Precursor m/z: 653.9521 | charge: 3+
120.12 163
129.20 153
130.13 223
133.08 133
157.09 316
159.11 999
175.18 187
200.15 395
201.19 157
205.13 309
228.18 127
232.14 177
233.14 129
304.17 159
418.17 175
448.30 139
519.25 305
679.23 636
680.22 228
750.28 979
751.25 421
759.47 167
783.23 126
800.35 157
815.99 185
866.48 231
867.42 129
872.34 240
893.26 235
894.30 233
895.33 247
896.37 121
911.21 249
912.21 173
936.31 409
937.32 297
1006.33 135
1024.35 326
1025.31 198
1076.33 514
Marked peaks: 175.18 -> y1 +R, 232.14 -> y2 +G, 418.17 -> y3 +W, 519.25 -> y4 +T, 679.23 -> y5 +C(+57.02), 750.28 -> y6 +A, 936.31 -> y7 +W, 130.13 -> b2 2+ +EE, 783.23 -> b7, 911.21 -> b8 +Q, 1024.35 -> b9 +L, 157.09 -> y1-H2O, 1006.33 -> b9-H2O, 893.26 -> b15 2+ or b8-H2O, 159.11 -> imm(W), 680.22 -> y5 iso1, 751.25 -> y6 iso1, 912.21 -> b8 iso1, 937.32 -> y7 iso1, 1025.31 -> b9 iso1
Suggested sequence: EENAHDSQLWAC(+57.02)TWGR
ID confidence: high
Modifications: carbamidomethylation on C12; Chemical formula: C83H118N26O28S; Calculated monoisotopic mass: 1958.8330 Da; Precursor error: +0.8 ppm; Share of listed intensity explained: 62%; Bond coverage: 10 of 15; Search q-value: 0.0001; Order taken from the database: N3-S7

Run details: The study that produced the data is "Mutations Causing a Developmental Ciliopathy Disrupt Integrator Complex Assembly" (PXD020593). Species in the dataset: Drosophila melanogaster and Homo sapiens. Recorded for this sample: strain: S2. The proteins had been digested by trypsin. Which instrument? Orbitrap Fusion. Fragment tolerance: 0.5 m/z.